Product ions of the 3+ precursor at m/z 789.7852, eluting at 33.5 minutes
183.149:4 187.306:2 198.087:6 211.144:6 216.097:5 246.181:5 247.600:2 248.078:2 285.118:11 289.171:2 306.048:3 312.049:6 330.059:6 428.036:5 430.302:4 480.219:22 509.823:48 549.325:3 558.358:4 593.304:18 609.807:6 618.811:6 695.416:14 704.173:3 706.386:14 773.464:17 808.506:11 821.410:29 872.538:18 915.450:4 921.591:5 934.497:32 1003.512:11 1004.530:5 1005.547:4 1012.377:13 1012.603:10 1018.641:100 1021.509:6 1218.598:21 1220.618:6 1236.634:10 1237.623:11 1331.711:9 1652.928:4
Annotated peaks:
183.149  internal-IP-CO
198.087  internal-SQ-H2O
211.144  internal-IP
216.097  internal-SQ
246.181  y2
430.302  y4
480.219  b4
509.823  y9++
558.358  y5
593.304  b5
609.807  b11-H2O++
618.811  b11++
695.416  y6
706.386  b6
808.506  y7
821.410  b7
921.591  y8
934.497  b8
1003.512  b9-H2O
1018.641  y9
1218.598  b11-H2O
1236.634  b11
1331.711  b12-H2O
Putative peptide: [Formyl]-SNIHIIDLSQSIPLLHQALVK
Certainty: likely
Other candidates: none

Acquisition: The sample material stems from Caulobacter vibrioides NA1000. The sample: strain: NA1000; material: cells; genotype: wild type; time: exponential phase; medium: PYE; extract: SCX fraction, IMAC phosphopeptide enrichment. The sample was digested using trypsin. MS/MS on Q Exactive, fragmentation by HCD.